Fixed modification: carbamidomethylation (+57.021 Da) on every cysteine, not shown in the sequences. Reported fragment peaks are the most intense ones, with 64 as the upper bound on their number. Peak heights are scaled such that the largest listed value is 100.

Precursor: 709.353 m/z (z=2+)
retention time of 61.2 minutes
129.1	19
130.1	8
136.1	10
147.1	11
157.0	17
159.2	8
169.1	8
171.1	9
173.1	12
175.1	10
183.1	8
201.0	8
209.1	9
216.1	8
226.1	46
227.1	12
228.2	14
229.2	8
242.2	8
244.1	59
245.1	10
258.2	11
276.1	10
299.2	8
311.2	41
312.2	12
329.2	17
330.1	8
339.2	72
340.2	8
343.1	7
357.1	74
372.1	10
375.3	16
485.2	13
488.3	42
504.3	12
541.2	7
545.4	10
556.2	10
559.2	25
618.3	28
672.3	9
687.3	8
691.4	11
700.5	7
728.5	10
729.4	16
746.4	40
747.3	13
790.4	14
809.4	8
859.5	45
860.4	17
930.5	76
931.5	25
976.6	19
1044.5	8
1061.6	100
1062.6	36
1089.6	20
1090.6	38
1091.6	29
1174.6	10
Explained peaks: 129.1 [a1+ or y1-H2O+], 147.1 [y1+], 157.0 [b1+], 216.1 [a2+], 226.1 [b2-H2O+], 244.1 [b2+], 258.2 [y2-H2O+], 276.1 [y2+], 329.2 [a3+], 339.2 [b3-H2O+], 357.1 [b3+], 375.3 [y3+], 488.3 [b4+], 504.3 [y4+], 541.2 [b5-H2O+], 559.2 [b5+], 618.3 [y5+], 672.3 [b6+], 700.5 [precursor-H2O++], 729.4 [y6-NH3+], 746.4 [y6+], 747.3 [y6+ isotope], 859.5 [y7+], 860.4 [y7+ isotope], 930.5 [y8+], 931.5 [y8+ isotope], 1044.5 [y9-NH3+], 1061.6 [y9+], 1062.6 [y9+ isotope], 1174.6 [y10+]
Plausible peptides: {"[Formyl]-QSIMAIQNEVEK": 0.90}
Formula: C59H100N16O22S | Monoisotopic mass: 1416.6919 Da | Bonds covered: 11 of 11 | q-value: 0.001 | From protein: Alpha-actinin-2 (ACTN2, P35609) | Neutral mass: 1416.691 Da

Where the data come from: The sample was prepared from Homo sapiens. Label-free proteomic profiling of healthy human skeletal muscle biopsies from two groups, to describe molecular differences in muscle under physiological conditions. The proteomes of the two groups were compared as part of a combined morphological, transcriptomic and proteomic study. The digest was prepared with trypsin. For these measurements the instrument was Orbitrap Fusion Lumos and fragmentation was done by HCD. The fragment scans are low resolution (about ±0.5 m/z).